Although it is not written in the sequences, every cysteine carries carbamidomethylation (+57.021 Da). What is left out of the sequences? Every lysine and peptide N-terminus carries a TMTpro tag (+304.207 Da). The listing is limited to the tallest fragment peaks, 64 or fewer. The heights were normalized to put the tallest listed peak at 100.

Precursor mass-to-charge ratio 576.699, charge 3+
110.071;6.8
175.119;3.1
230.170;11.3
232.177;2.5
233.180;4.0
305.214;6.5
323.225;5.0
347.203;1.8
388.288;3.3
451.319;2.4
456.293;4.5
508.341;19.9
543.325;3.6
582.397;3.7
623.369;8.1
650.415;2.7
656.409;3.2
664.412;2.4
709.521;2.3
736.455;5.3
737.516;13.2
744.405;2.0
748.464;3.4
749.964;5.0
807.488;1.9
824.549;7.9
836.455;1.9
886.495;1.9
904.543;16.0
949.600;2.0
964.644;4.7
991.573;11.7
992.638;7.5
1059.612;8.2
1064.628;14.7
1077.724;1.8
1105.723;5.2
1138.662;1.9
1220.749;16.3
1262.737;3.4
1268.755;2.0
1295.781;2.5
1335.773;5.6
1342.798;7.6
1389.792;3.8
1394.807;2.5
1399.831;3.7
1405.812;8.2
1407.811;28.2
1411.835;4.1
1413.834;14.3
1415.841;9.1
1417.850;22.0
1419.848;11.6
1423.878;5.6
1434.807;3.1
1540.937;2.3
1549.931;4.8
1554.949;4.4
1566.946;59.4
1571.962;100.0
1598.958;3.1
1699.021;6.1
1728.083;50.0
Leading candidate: KSPALDGK (confidence 99%)
Modifications: only the fixed ones; Monoisotopic mass: 1727.0763 Da; Intensity explained: 30%; Precursor neutral mass: 1727.075 Da; Order not fixed by the main ion series: none
Ions assigned:
451.319 → y1
508.341 → y2
623.369 → y3
736.455 → y4
807.488 → y5
904.543 → y6
991.573 → y7
737.516 → b1
824.549 → b2
992.638 → b4
1105.723 → b5
1220.749 → b6
709.521 → a1
964.644 → a4
1077.724 → a5
1728.083 → parent
305.214 → intact tag

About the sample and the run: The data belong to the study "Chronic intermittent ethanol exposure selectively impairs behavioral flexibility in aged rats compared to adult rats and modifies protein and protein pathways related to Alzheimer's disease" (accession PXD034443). The sample was prepared from Rattus norvegicus. For digestion, trypsin was used. Source instrument: Q Exactive HF.